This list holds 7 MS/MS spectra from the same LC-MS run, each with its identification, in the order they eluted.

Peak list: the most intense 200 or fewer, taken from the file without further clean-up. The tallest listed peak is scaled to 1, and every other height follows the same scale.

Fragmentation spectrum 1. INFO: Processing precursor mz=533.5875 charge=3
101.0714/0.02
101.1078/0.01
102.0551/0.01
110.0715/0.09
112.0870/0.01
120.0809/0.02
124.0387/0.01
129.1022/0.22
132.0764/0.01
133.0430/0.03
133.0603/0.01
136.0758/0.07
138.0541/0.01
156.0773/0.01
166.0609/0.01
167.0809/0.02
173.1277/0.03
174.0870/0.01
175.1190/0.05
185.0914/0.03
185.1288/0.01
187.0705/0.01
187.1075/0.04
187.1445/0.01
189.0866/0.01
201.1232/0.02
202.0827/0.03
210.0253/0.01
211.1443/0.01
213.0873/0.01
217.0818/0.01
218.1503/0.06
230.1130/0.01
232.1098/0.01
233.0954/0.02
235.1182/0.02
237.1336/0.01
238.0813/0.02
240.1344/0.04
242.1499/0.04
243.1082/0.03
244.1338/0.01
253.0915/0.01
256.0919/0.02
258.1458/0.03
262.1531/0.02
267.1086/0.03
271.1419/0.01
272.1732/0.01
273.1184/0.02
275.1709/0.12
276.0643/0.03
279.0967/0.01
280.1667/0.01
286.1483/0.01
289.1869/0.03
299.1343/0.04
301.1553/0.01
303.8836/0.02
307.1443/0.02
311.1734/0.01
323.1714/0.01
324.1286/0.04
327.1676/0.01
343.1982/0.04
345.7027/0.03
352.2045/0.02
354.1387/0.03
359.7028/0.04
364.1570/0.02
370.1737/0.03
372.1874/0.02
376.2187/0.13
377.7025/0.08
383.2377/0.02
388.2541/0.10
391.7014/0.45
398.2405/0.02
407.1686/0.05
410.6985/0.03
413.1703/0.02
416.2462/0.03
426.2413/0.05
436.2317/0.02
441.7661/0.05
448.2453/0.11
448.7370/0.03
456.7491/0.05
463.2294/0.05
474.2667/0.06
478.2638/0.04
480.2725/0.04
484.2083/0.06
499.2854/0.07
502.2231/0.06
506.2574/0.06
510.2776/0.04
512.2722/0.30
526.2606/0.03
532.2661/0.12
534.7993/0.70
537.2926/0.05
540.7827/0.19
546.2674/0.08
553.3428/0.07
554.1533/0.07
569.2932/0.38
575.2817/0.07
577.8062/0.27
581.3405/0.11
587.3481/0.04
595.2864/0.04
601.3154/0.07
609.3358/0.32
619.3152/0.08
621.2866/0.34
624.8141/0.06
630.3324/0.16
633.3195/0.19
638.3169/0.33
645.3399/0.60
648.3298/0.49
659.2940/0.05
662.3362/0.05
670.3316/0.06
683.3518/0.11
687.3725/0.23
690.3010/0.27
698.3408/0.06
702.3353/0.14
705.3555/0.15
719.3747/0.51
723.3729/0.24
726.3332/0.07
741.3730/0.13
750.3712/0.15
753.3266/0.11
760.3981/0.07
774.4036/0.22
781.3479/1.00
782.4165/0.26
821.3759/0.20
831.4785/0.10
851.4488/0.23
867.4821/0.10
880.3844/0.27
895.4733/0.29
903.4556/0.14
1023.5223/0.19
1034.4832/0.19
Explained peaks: 218.1503 = y2 +AK | 289.1869 = y3 +A | 376.2187 = y4 +S | 648.3298 = y7 +NSA | 719.3747 = y8 +A | 343.1982 = b3 +KVD | 506.2574 = b4 +Y | 621.2866 = b5 +D | 880.3844 = b7 +C[Carbamidomethyl]V | 129.1022 = y1-18 | 201.1232 = y2-17 | 702.3353 = y8-17 | 211.1443 = b2-17 | 101.1078 = a1 | 478.2638 = a4 | 133.0430 = immonium C(cam) | 136.0758 = immonium Y
Peptide: KVDYDC[Carbamidomethyl]VANSASAAK
Match confidence: almost certain, 99%
Formula: C66H107N19O25S | Order not fixed by the main ion series: K1-D3, C6-V7, N9-A11, A14-K15

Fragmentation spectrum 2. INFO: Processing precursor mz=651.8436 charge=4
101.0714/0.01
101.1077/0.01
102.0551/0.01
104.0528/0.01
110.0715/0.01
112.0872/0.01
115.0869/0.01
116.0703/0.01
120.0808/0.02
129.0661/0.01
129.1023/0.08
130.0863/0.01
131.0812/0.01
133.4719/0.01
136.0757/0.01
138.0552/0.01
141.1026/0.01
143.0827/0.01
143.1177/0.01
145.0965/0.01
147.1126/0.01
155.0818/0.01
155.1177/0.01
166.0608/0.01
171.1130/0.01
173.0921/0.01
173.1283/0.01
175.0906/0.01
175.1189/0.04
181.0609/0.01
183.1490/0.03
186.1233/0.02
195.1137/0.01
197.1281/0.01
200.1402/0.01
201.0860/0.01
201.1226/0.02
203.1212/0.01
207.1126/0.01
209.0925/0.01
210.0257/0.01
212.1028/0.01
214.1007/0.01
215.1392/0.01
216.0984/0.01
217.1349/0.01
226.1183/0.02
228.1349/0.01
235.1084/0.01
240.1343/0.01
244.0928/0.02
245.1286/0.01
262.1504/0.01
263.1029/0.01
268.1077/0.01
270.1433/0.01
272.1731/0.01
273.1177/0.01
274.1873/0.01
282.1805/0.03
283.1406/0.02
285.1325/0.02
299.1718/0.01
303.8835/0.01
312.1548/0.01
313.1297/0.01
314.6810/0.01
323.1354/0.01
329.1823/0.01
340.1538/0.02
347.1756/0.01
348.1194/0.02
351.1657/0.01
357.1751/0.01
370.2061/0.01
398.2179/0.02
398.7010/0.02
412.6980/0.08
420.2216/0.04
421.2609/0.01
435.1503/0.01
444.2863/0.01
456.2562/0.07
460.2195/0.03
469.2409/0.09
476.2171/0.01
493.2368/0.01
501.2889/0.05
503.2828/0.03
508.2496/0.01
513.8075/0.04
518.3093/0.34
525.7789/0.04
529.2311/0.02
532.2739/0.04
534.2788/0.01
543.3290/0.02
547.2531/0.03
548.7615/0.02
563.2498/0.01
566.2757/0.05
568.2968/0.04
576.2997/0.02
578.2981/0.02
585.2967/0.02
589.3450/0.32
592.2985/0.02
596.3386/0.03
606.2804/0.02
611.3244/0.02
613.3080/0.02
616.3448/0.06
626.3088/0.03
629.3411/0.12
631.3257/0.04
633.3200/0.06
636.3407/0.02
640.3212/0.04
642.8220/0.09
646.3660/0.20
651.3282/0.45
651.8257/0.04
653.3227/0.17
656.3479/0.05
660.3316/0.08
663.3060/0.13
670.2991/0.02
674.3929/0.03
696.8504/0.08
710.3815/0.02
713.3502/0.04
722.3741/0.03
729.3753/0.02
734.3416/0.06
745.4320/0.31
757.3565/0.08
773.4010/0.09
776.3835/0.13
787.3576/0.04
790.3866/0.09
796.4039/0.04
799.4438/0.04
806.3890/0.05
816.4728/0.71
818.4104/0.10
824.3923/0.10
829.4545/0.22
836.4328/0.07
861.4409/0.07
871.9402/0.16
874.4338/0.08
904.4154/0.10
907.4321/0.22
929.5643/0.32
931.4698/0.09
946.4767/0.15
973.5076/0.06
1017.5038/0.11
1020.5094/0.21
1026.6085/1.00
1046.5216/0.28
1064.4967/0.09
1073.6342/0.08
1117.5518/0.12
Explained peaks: 175.1189 = y1 +R | 274.1873 = y2 +V | 518.3093 = y4 +PF | 646.3660 = y5 +Q | 745.4320 = y6 +V | 816.4728 = y7 +A | 929.5643 = y8 +L | 1026.6085 = y9 +P | 513.8075 = y9^2+ | 710.3815 = y19^3+ | 200.1402 = b2 +KA | 347.1756 = b3 +M[Oxidation] | 476.2171 = b4 +E | 547.2531 = b5 +A | 660.3316 = b6 +L | 566.2757 = b10^2+ | 629.3411 = y5-17 | 799.4438 = y7-17 | 596.3386 = b6-64 | 757.3565 = b7-17 | 101.1077 = a1 | 143.1177 = int(AV-28) | 171.1130 = int(AV) | 173.0921 = int(EA-28) | 186.1233 = int(GK) | 201.0860 = int(EA) | 217.1349 = int(PF-28) | 226.1183 = int(QP) | 228.1349 = int(LN) | 235.1084 = int(DF-28) | 245.1286 = int(PF) | 263.1029 = int(DF) | 282.1805 = int(PLA) | 299.1718 = int(ALN) | 348.1194 = int(AM[Oxidation]E) | 435.1503 = int(DFDG) | 101.0714 = immonium Q | 102.0551 = immonium E | 104.0528 = immonium M | 112.0872 = immonium R-17 | 120.0808 = immonium F
Peptide: KAM[Oxidation]EALNNKDFDGKPLAVQPFVR
Match confidence: almost certain, 99%
Formula: C116H186N32O34S | Order not fixed by the main ion series: K1-A2, N7-D10, F11-K14, P20-F21

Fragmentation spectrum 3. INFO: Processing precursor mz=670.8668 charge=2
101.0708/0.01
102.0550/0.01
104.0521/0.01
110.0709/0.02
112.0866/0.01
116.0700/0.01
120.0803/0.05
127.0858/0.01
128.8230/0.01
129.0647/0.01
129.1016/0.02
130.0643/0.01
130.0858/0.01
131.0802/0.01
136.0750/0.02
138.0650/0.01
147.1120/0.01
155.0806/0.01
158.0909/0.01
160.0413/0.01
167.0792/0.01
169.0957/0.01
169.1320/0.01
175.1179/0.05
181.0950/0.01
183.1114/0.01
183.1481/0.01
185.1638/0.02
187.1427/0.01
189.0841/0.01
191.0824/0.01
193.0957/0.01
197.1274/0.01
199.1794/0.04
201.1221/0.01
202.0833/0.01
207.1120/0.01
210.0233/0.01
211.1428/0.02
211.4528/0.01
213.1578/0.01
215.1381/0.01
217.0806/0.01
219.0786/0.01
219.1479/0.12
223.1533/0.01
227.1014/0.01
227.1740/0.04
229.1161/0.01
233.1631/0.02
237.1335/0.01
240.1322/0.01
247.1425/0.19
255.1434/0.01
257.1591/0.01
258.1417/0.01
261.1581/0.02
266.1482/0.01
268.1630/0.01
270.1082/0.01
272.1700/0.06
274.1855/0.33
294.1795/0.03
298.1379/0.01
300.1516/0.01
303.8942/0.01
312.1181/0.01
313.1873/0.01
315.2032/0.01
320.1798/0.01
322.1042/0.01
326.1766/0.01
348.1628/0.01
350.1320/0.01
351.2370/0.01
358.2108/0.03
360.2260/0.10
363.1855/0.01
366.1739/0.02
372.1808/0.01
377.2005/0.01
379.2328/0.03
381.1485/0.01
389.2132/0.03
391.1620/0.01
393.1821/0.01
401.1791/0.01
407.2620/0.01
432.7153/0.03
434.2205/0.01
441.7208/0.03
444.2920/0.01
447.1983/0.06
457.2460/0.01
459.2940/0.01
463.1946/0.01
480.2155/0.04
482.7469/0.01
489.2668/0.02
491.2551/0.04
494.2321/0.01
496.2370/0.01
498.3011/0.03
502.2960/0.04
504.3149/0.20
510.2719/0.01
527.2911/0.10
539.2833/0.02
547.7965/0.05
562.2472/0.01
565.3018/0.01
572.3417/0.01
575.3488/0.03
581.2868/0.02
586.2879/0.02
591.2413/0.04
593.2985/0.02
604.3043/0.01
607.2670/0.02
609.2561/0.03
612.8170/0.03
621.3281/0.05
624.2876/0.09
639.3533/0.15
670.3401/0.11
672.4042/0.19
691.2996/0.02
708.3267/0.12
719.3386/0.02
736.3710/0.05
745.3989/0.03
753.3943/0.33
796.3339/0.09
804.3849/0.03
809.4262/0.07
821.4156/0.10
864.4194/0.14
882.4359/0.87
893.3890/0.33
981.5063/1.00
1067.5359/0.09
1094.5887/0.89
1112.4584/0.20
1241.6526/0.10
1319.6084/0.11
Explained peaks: 175.1179 = y1 +R | 274.1855 = y2 +V | 389.2132 = y3 +D | 502.2960 = y4 +L | 639.3533 = y5 +H | 320.1798 = y5^2+ | 753.3943 = y6 +N | 377.2005 = y6^2+ | 882.4359 = y7 +E | 441.7208 = y7^2+ | 981.5063 = y8 +V | 491.2551 = y8^2+ | 1094.5887 = y9 +L | 547.7965 = y9^2+ | 1241.6526 = y10 +F | 621.3281 = y10^2+ | 247.1425 = b2 +VF | 360.2260 = b3 +L | 459.2940 = b4 +V | 1067.5359 = b9 | 158.0909 = y1-17 | 257.1591 = y2-17 | 372.1808 = y3-17 | 736.3710 = y6-17 | 864.4194 = y7-18 | 432.7153 = y7-18^2+ | 482.7469 = y8-17^2+ | 539.2833 = y9-17^2+ | 612.8170 = y10-17^2+ | 219.1479 = a2 | 185.1638 = int(LV-28) | 201.1221 = int(VE-28) | 213.1578 = int(LV) | 229.1161 = int(VE) | 233.1631 = int(FL-28) | 261.1581 = int(FL) | 366.1739 = int(HLD) | 381.1485 = int(ENH) | 480.2155 = int(VENH) | 489.2668 = int(FLVE) | 494.2321 = int(ENHL) | 102.0550 = immonium E | 110.0709 = immonium H | 112.0866 = immonium R-17 | 120.0803 = immonium F
Peptide: VFLVENHLDVR
Match confidence: almost certain, 99%
Formula: C61H97N17O17 | Order not fixed by the main ion series: none

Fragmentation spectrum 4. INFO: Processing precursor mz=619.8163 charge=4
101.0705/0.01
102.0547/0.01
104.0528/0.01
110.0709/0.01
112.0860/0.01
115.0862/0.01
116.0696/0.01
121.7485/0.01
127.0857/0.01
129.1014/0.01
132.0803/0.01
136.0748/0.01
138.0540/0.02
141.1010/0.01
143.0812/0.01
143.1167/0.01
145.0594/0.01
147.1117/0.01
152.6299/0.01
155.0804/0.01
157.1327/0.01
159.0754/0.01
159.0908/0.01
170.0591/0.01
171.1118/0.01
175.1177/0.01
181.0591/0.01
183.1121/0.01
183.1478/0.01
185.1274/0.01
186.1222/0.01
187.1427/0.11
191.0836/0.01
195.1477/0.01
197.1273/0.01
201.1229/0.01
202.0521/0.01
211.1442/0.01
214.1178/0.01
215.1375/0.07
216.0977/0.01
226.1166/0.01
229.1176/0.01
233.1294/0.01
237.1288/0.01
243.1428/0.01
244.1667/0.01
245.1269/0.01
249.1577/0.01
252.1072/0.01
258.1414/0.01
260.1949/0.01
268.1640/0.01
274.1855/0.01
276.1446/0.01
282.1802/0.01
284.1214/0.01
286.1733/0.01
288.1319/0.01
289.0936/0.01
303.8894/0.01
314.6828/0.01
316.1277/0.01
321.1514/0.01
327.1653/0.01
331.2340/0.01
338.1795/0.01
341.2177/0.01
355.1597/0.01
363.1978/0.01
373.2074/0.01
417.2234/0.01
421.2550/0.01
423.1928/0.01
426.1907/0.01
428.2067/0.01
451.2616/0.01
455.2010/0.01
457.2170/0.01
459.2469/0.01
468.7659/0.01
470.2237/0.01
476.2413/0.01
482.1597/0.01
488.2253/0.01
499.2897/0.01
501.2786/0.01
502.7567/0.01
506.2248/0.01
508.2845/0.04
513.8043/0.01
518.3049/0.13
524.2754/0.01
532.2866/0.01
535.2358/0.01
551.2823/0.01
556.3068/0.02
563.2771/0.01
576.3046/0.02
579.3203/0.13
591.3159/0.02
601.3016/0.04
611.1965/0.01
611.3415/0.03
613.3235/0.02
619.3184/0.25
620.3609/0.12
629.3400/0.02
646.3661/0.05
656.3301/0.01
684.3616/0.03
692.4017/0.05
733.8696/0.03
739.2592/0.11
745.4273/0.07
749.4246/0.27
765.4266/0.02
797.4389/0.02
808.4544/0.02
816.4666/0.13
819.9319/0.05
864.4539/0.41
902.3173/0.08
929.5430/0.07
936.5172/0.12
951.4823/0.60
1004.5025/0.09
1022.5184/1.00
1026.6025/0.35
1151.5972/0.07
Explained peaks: 175.1177 = y1 +R | 274.1855 = y2 +V | 421.2550 = y3 +F | 518.3049 = y4 +P | 646.3661 = y5 +Q | 745.4273 = y6 +V | 816.4666 = y7 +A | 929.5430 = y8 +L | 1026.6025 = y9 +P | 513.8043 = y9^2+ | 501.2786 = y4-17 | 629.3400 = y5-17 | 155.0804 = b2-64 | 284.1214 = b3-64 | 355.1597 = b4-64 | 191.0836 = a2 | 282.1802 = int(PLA) | 506.2248 = int(KDFD) | 101.0705 = immonium Q | 102.0547 = immonium E | 104.0528 = immonium M | 112.0860 = immonium R-17
Peptide: AM[Oxidation]EALNNKDFDGKPLAVQPFVR
Match confidence: highly likely, 90%
Formula: C110H174N30O33S | Order not fixed by the main ion series: A1-K13

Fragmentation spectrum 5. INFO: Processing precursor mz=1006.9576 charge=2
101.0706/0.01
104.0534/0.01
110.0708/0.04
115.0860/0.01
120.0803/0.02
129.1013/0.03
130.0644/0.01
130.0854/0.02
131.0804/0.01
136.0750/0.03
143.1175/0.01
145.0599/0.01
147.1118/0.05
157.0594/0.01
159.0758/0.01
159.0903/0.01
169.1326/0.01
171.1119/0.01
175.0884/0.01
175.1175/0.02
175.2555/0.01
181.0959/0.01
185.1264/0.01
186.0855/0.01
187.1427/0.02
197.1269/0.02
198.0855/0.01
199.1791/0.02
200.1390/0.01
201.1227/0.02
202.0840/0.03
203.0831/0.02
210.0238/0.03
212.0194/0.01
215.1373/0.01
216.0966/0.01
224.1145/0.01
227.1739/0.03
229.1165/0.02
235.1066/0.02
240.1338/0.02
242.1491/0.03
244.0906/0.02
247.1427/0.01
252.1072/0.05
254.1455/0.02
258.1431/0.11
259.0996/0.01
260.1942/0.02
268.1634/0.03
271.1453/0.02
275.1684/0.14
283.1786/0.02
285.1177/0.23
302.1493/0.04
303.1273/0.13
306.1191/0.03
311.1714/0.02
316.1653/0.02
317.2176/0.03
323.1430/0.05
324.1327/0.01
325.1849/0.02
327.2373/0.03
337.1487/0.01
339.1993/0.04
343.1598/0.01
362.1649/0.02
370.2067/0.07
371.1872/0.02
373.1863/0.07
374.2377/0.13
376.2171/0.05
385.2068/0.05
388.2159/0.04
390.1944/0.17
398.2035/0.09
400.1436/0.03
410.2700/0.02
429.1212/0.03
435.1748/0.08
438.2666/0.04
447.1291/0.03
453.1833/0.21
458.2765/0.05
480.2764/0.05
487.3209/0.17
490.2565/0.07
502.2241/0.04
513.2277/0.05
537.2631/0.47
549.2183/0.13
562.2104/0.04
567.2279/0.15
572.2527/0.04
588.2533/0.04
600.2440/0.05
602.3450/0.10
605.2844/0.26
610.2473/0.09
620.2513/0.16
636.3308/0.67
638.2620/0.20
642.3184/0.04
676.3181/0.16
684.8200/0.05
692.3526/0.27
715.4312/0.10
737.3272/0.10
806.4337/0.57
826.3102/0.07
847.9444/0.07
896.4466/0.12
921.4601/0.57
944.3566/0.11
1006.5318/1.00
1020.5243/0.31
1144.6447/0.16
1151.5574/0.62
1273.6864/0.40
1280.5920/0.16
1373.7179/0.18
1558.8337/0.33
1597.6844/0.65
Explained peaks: 147.1118 = y1 +K | 275.1684 = y2 +Q | 390.1944 = y3 +D | 537.2631 = y4 +F | 636.3308 = y5 +V | 806.4337 = y7 +GI | 921.4601 = y8 +D | 1020.5243 = y9 +V | 1151.5574 = y10 +M | 1280.5920 = y11 +E | 1597.6844 = y14 +DDS | 145.0599 = b2 +SG | 202.0840 = b3 +G | 303.1273 = b4 +T | 129.1013 = y1-18 | 130.0854 = y1-17 | 258.1431 = y2-17 | 285.1177 = b4-18 | 398.2035 = b5-18 | 513.2277 = b6-18 | 131.0804 = int(GT-28) | 143.1175 = int(GI-28) | 159.0758 = int(GT) | 171.1119 = int(GI) | 187.1427 = int(TI-28) | 197.1269 = int(TI-18) | 198.0855 = int(GGT-18) | 201.1227 = int(ID-28) | 215.1373 = int(TI) | 216.0966 = int(GGT) | 229.1165 = int(ID) | 244.0906 = int(DQ) | 247.1427 = int(VF) | 362.1649 = int(VFD) | 385.2068 = int(VDGI) | 447.1291 = int(DDSE) | 101.0706 = immonium Q | 104.0534 = immonium M | 120.0803 = immonium F
Peptide: SGGTIDDSEMVDGIVFDQK
Match confidence: almost certain, 99%
Formula: C84H133N21O34S | Order not fixed by the main ion series: S1-G2, D6-S8, G13-I14

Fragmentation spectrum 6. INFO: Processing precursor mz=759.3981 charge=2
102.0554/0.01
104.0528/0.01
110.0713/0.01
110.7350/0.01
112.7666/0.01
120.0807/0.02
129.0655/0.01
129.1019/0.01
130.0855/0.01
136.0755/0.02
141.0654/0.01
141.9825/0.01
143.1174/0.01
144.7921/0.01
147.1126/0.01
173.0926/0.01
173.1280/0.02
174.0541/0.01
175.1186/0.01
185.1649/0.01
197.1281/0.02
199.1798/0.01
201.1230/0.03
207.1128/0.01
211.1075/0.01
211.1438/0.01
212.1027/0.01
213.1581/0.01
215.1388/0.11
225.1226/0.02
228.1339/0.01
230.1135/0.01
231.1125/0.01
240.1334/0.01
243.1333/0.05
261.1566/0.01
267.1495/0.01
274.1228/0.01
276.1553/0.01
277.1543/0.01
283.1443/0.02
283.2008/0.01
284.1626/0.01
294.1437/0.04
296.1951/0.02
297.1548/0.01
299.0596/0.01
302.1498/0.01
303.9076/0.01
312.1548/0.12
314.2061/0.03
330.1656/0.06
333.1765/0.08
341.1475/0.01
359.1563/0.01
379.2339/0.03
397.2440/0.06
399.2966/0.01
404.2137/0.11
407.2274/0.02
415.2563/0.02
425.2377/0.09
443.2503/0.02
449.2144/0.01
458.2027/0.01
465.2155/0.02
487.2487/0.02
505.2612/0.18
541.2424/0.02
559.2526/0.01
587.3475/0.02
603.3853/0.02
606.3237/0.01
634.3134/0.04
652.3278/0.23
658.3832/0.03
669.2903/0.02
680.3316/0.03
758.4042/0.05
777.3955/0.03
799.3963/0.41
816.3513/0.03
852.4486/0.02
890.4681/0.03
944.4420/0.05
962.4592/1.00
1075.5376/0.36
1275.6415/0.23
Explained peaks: 147.1126 = y1 +K | 276.1553 = y2 +E | 333.1765 = y3 +G | 404.2137 = y4 +A | 505.2612 = y5 +T | 652.3278 = y6 +F | 799.3963 = y7 +F | 962.4592 = y8 +Y | 1075.5376 = y9 +I | 243.1333 = b2 +EL | 330.1656 = b3 +S | 443.2503 = b4 +L | 129.1019 = y1-18 | 130.0855 = y1-17 | 487.2487 = y5-18 | 634.3134 = y6-18 | 944.4420 = y8-18 | 225.1226 = b2-18 | 312.1548 = b3-18 | 425.2377 = b4-18 | 102.0554 = a1 | 215.1388 = a2 | 415.2563 = a4 | 129.0655 = int(AG) | 173.0926 = int(TA) | 173.1280 = int(LS-28) | 201.1230 = int(LS) | 212.1027 = int(TAG-18) | 230.1135 = int(TAG) | 277.1543 = int(IY) | 296.1951 = int(LSL-18) | 314.2061 = int(LSL) | 359.1563 = int(TAGE) | 559.2526 = int(YFFT) | 120.0807 = immonium F | 136.0755 = immonium Y
Peptide: ELSLIYFFTAGEK
Match confidence: almost certain, 99%
Formula: C73H108N14O21 | Order not fixed by the main ion series: E1-L2

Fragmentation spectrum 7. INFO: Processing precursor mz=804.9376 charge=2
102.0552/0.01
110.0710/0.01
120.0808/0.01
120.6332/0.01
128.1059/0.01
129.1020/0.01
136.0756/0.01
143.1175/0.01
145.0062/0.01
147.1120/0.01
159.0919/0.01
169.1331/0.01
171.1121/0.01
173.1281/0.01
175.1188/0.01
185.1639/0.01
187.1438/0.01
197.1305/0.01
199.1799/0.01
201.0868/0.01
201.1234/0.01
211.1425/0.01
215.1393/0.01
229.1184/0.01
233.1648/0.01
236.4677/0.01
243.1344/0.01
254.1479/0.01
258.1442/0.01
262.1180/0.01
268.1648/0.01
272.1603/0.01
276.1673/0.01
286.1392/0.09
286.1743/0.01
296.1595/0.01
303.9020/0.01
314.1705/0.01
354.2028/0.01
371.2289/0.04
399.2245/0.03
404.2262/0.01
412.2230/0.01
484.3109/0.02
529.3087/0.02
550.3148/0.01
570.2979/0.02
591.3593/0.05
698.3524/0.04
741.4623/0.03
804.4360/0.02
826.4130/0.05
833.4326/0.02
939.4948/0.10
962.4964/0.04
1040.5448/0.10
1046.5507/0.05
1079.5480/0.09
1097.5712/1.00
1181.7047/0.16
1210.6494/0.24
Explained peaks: 175.1188 = y1 +R | 276.1673 = y2 +T | 570.2979 = y4 +FF | 698.3524 = y5 +Q | 826.4130 = y6 +Q | 939.4948 = y7 +L | 1040.5448 = y8 +T | 1097.5712 = y9 +G | 1210.6494 = y10 +I | 171.1121 = b2 +LG | 286.1392 = b3 +D | 399.2245 = b4 +L | 1079.5480 = y9-18 | 143.1175 = a2 | 258.1442 = a3 | 371.2289 = a4 | 187.1438 = int(TL-28) | 201.1234 = int(DL-28) | 215.1393 = int(TL) | 229.1184 = int(DL) | 254.1479 = int(IGT-18) | 272.1603 = int(IGT) | 120.0808 = immonium F
Peptide: LGDLIGTLQQFFTR
Match confidence: almost certain, 99%
Formula: C74H117N19O21 | Order not fixed by the main ion series: L1-G2

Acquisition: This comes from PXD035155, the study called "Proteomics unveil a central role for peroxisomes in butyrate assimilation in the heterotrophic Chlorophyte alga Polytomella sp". The biological material was derived from Polytomella sp. SAG 198.80. Sample details: strain: SAG 198.80; material: cells; medium: HAP medium with acetate (1 gC/L); time: exponential growth phase. The protein sample was treated with trypsin for digestion. Which instrument? Q Exactive HF.